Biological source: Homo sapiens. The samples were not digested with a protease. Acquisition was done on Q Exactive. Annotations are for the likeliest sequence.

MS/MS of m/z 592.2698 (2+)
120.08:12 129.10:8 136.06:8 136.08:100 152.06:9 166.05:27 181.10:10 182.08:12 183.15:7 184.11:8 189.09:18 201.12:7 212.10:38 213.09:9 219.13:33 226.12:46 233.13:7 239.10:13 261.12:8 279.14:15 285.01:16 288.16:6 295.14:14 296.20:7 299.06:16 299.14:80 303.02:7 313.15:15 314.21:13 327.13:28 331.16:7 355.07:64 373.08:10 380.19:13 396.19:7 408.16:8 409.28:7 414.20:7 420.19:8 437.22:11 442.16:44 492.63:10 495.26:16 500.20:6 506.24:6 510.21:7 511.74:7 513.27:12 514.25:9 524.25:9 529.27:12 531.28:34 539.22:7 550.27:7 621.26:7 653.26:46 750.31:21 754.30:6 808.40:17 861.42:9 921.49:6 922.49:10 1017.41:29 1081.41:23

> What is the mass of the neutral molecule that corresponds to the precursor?
Taking the proton mass 1.00728 off the m/z and then multiplying by 2 gives 1182.525 Da.

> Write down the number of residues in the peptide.
10 amino acid residues.

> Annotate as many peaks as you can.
{"136.08": "imm Y", "299.14": "a2", "653.26": "b5", "442.16": "b3", "531.28": "y5", "219.13": "y2", "327.13": "b2", "750.31": "b6", "313.15": "int(PQS)", "295.14": "int(PQS-H2O)", "513.27": "y5-H2O", "437.22": "int(PNPQ)", "524.25": "int(PNPQS)", "514.25": "y5-NH3", "201.12": "y2-H2O", "539.22": "b4", "414.20": "int(PQST)", "288.16": "y3-H2O"}

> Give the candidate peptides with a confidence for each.
  YYDPNPQSTV [almost certain, 99%]

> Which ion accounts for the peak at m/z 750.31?
The peak at m/z 750.31 is the ion b6, which here means the first 6 residues (YYDPNP), charge 1+.

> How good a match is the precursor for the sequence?
The error is +4.8 ppm, given a calculated m/z of 592.2669.

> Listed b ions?
b2, b3, b4, b5 and b6.